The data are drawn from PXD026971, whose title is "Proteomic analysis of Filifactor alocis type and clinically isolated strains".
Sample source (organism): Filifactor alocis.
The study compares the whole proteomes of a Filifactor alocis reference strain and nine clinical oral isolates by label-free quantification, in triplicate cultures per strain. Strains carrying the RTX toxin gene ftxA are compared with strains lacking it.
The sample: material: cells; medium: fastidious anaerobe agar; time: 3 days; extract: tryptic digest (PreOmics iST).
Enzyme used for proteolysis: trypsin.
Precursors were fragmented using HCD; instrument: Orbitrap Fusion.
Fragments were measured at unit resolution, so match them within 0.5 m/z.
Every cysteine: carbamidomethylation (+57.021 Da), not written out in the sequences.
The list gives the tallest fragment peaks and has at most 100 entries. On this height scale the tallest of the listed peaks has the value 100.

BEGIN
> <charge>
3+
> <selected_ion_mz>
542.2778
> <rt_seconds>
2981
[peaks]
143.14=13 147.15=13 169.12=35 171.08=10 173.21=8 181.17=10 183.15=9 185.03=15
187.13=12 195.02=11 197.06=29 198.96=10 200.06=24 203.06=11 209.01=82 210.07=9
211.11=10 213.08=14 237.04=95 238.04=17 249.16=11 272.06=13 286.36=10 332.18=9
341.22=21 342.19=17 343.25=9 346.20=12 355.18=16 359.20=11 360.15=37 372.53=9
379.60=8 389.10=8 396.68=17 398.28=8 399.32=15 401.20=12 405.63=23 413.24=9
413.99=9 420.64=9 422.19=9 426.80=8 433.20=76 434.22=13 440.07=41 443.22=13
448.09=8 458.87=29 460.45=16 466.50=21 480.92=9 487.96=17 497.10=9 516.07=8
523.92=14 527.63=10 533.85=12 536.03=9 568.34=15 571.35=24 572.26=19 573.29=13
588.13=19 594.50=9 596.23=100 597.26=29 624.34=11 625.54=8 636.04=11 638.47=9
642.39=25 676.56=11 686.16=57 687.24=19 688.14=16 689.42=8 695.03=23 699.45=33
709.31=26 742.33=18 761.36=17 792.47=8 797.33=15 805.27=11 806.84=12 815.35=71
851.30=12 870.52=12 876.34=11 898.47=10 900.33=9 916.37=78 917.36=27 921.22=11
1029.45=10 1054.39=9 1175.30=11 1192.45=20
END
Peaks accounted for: y1 at 147.15; y3 at 341.22; y4 at 440.07; y5 at 571.35; y6 at 686.16; y7 at 815.35; y8 at 916.37; y8 2+ at 458.87; y9 at 1029.45; y10 at 1192.45; y12 2+ at 695.03; b2 at 237.04; b4 at 433.20; b5 at 596.23; b6 at 709.31; b6 2+ at 355.18; b7 2+ at 405.63; b9 at 1054.39; b9 2+ at 527.63; y4-H2O at 422.19; a2 at 209.01; b4 M+1 at 434.22; b5 M+1 at 597.26; y6 M+1 at 687.24; y8 M+1 at 917.36
Peptide candidates:
1. HVPVYLTEDMVGHK [0.99]
Mods: none
Molecular formula: C73H113N19O21S
Precursor error: +2.2 ppm
Share of listed intensity explained: 48%
Cleavages seen: 10 of 13
Protein: Small ribosomal subunit protein uS19 (rpsS, D6GQ68)
Taxon: Filifactor alocis
Order taken from the database: H1-V2, P3-V4, G12-H13